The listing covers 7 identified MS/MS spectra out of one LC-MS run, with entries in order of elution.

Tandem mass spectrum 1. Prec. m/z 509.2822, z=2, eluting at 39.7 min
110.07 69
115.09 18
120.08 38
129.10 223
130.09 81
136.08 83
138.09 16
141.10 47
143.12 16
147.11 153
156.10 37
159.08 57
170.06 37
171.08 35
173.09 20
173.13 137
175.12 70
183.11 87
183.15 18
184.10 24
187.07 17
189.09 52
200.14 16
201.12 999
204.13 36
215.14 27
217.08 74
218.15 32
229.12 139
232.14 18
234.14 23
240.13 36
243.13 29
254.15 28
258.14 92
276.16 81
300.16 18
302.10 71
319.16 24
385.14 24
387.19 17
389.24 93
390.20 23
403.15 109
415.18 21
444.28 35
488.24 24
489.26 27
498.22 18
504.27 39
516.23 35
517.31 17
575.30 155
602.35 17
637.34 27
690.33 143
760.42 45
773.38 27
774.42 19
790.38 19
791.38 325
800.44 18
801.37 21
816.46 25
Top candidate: TGVGTIVADGK
Confidence: good, 90%
Alternatives: none close
Molecular formula: C43H76N12O16
Monoisotopic mass: 1016.5502 Da
Cleavages seen: 8 of 10
What each peak is: 129.10 y1-H2O | 130.09 y1-NH3 | 147.11 y1 | 159.08 b2 | 204.13 y2 | 240.13 b3-H2O | 258.14 b3 | 319.16 y3 | 390.20 y4 | 489.26 y5 | 602.35 y6 | 760.42 y8
Probable co-eluting peptide: DLTDADLEK (2+, m/z 510.25): 229.12 b2 | 276.16 y2 | 389.24 y3 | 516.23 b5 | 575.30 y5 | 690.33 y6 | 791.38 y7

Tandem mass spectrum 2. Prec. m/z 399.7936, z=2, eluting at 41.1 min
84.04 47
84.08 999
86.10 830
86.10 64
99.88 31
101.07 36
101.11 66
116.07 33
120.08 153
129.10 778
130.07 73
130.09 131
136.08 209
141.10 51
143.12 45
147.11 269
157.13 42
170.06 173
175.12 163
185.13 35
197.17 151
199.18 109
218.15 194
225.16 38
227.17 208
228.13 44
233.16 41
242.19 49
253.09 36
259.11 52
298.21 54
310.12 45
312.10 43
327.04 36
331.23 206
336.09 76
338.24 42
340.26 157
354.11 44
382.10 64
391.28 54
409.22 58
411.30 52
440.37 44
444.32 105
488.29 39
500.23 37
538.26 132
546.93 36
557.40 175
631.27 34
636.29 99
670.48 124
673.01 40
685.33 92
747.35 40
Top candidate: KIIILAK
Confidence: firm, 99%
Alternatives: none close
Molecular formula: C39H75N9O8
Monoisotopic mass: 797.5739 Da
Cleavages seen: 6 of 6
What each peak is: 84.08 imm. K-NH3 | 86.10 imm. L/I | 101.11 a1 | 129.10 y1-H2O | 130.09 y1-NH3 | 147.11 y1 | 218.15 y2 | 225.16 b2-NH3 | 242.19 b2 | 298.21 int(ILA) | 331.23 y3 | 338.24 b3-NH3 | 340.26 int(III) | 391.28 p-NH3 2+ | 444.32 y4 | 557.40 y5 | 670.48 y6

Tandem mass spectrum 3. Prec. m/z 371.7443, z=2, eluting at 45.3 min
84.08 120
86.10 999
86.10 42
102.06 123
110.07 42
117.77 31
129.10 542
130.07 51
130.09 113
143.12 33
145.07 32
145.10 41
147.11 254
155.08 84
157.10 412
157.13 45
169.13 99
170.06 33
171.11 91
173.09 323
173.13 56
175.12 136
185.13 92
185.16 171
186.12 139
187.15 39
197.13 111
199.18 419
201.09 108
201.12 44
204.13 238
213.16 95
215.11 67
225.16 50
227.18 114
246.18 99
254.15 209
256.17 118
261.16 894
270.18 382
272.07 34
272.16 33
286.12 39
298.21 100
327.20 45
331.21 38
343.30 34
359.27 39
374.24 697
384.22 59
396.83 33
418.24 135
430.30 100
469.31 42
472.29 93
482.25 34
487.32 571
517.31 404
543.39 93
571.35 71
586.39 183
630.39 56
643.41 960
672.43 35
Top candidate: VGVLLGGK
Confidence: firm, 99%
Alternatives: none close
Molecular formula: C34H63N9O9
Monoisotopic mass: 741.4749 Da
Cleavages seen: 7 of 7
What each peak is: 84.08 imm. K-NH3 | 86.10 imm. L/I | 129.10 a2 | 130.09 y1-NH3 | 143.12 int(LG-CO) | 147.11 y1 | 157.10 b2 | 171.11 int(LG) | 185.16 int(VL-CO) | 186.12 y2-H2O | 199.18 int(LL-CO) | 204.13 y2 | 213.16 int(VL) | 227.18 int(LL) | 256.17 b3 | 261.16 y3 | 270.18 int(GVL) | 374.24 y4 | 487.32 y5 | 586.39 y6 | 643.41 y7

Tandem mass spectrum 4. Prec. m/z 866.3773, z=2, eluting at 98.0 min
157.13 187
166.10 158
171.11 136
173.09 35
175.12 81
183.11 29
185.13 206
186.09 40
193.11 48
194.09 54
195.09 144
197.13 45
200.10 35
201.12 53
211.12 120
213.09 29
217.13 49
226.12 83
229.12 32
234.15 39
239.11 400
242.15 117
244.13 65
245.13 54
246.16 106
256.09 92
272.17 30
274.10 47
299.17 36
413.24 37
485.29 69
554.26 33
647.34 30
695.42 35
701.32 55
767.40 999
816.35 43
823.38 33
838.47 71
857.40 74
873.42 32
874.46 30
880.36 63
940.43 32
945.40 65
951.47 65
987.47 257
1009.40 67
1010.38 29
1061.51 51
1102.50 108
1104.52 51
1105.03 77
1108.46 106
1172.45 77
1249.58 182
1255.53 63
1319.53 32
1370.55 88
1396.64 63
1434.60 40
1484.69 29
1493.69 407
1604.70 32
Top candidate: ALLDFYEDQM(+15.99)EDAR
Confidence: good, 90%
Alternatives: none close
Molecular formula: C74H110N18O28S
Monoisotopic mass: 1730.7458 Da
Cleavages seen: 7 of 13
What each peak is: 157.13 a2 | 175.12 y1 | 185.13 b2 | 246.16 y2 | 413.24 b4 | 701.32 y6-CH4SO | 816.35 y7-CH4SO | 880.36 y7 | 945.40 y8-CH4SO | 1009.40 y8 | 1108.46 y9-CH4SO | 1172.45 y9 | 1255.53 y10-CH4SO | 1319.53 y10 | 1370.55 y11-CH4SO

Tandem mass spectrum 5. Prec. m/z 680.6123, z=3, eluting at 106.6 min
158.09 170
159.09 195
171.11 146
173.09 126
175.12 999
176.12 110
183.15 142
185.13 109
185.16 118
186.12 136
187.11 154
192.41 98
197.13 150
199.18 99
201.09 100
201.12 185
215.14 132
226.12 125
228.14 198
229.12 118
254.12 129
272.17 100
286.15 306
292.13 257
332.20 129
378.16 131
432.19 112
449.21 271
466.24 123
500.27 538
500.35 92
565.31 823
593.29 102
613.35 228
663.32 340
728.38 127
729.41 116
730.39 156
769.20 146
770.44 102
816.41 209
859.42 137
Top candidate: M(+15.99)DDM(+15.99)DEIDDLSDLPMPR
Confidence: good, 90%
Alternatives: none close
Molecular formula: C81H130N20O35S3
Monoisotopic mass: 2038.8170 Da
Cleavages seen: 6 of 16
What each peak is: 158.09 y1-NH3 | 175.12 y1 | 272.17 y2 | 500.27 y4 | 613.35 y5 | 728.38 y6 | 769.20 b6

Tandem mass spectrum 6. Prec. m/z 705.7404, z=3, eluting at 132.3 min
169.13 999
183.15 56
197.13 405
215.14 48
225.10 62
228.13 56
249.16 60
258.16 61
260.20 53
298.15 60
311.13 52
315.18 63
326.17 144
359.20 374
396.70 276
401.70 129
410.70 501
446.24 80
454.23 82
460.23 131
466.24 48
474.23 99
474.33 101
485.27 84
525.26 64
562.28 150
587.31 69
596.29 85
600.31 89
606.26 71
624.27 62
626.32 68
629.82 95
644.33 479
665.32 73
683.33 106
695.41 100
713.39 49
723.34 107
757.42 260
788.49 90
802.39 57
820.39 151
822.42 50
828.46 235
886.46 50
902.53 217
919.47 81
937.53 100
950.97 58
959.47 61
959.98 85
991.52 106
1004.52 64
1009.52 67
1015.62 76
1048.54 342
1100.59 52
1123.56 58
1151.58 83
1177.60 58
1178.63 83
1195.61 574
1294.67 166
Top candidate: LNKEPIIEYINSNITLLK
Confidence: good, 90%
Alternatives: none close
Molecular formula: C97H163N23O29
Monoisotopic mass: 2114.1987 Da
Cleavages seen: 9 of 17
What each peak is: 228.13 b2 | 260.20 y2 | 474.33 y4 | 485.27 b4 | 695.41 b6 | 788.49 y7 | 902.53 y8 | 937.53 b8 | 1015.62 y9 | 1100.59 b9

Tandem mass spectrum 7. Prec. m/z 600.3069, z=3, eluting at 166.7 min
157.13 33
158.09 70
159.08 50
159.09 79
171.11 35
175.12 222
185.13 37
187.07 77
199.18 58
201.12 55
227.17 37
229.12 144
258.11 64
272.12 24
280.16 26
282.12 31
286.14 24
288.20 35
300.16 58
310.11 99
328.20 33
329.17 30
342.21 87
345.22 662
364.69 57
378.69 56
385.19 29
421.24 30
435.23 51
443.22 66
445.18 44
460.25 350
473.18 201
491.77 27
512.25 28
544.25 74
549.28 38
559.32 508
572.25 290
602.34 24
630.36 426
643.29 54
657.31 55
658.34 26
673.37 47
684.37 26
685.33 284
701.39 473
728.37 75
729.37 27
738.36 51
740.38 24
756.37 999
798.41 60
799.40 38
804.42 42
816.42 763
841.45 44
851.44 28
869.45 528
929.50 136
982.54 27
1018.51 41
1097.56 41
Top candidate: QAGGAPIWDVMAQWLR
Confidence: good, 90%
Alternatives: none close
Molecular formula: C82H123N23O21S
Monoisotopic mass: 1797.8985 Da
Cleavages seen: 7 of 15
What each peak is: 158.09 y1-NH3 | 159.09 imm. W | 175.12 y1 | 288.20 y2 | 385.19 b5 | 602.34 y4 | 673.37 y5 | 804.42 y6 | 1018.51 y8

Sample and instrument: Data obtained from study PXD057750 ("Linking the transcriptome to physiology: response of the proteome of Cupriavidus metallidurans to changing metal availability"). In terms of species, the sample is from Cupriavidus metallidurans CH34. Recorded for this sample: medium: Tris-buffered mineral salt medium with sodium gluconate. The proteins were cleaved with trypsin. Instrument: Orbitrap Exploris 480, HCD.